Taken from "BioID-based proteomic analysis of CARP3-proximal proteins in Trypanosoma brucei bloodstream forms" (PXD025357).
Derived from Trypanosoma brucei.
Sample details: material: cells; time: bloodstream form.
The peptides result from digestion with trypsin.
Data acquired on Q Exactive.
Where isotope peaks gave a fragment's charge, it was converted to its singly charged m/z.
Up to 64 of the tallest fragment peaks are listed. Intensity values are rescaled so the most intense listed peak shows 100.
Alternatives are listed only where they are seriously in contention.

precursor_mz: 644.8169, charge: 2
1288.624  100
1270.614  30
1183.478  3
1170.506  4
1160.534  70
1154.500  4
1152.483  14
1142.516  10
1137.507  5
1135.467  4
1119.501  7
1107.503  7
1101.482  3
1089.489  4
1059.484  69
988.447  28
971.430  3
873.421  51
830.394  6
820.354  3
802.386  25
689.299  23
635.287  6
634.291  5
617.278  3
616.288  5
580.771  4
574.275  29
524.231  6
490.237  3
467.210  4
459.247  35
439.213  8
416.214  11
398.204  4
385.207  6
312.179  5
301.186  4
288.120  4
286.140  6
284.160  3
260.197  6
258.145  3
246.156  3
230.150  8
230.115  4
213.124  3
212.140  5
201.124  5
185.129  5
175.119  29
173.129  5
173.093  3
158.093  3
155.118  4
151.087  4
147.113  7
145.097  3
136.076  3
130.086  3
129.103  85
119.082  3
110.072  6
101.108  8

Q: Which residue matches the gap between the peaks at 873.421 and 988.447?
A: Gap: 115.026 | Match: aspartate (D) | Residue mass: 115.027

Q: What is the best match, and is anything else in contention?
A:
1. KTADALDDFHR	0.99

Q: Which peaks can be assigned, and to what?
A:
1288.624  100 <p>
1270.614  30 <none>
1183.478  3 <none>
1170.506  4 <none>
1160.534  70 <y10>
1154.500  4 <none>
1152.483  14 <none>
1142.516  10 <y10-H2O>
1137.507  5 <none>
1135.467  4 <none>
1119.501  7 <none>
1107.503  7 <none>
1101.482  3 <none>
1089.489  4 <none>
1059.484  69 <y9>
988.447  28 <y8>
971.430  3 <y8-NH3>
873.421  51 <y7>
830.394  6 <b8>
820.354  3 <none>
802.386  25 <y6>
689.299  23 <y5>
635.287  6 <none>
634.291  5 <none>
617.278  3 <none>
616.288  5 <none>
580.771  4 <y10++>
574.275  29 <y4>
524.231  6 <none>
490.237  3 <none>
467.210  4 <none>
459.247  35 <y3>
439.213  8 <none>
416.214  11 <b4>
398.204  4 <b4-H2O>
385.207  6 <none>
312.179  5 <y2>
301.186  4 <b3>
288.120  4 <int(TAD)>
286.140  6 <none>
284.160  3 <b3-NH3>
260.197  6 <none>
258.145  3 <none>
246.156  3 <none>
230.150  8 <b2>
230.115  4 <none>
213.124  3 <b2-NH3>
212.140  5 <b2-H2O>
201.124  5 <none>
185.129  5 <int(AL)>
175.119  29 <y1>
173.129  5 <none>
173.093  3 <int(TA)>
158.093  3 <y1-NH3>
155.118  4 <none>
151.087  4 <none>
147.113  7 <none>
145.097  3 <int(TA-CO)>
136.076  3 <none>
130.086  3 <none>
129.103  85 <none>
119.082  3 <none>
110.072  6 <H immonium>
101.108  8 <a1>